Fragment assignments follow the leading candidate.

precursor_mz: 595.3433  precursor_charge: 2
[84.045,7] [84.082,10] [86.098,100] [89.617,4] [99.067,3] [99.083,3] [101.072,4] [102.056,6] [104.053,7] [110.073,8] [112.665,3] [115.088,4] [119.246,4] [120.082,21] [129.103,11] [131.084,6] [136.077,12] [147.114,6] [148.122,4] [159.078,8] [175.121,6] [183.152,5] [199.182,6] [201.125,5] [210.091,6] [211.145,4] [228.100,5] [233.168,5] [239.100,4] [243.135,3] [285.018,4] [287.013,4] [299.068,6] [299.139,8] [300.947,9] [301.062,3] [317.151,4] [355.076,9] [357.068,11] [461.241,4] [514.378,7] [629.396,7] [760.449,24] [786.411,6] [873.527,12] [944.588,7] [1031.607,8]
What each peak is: 86.098: imm(L/I), 760.449: y6, 873.527: y7, 299.139: b4-H2O, 159.078: b2, 1031.607: y9, 514.378: y4, 104.053: imm(M), 131.084: a2, 175.121: y1, 228.100: b3-H2O, 317.151: b4
Peptide: GTSAIMDLLLR (moderate); else GTSALMDLLLR (very weak)
Observed mass: 1188.672 Da

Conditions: The specimen is from Homo sapiens. Enzyme used for proteolysis: trypsin. For these measurements the instrument was Q Exactive and fragmentation was done by HCD.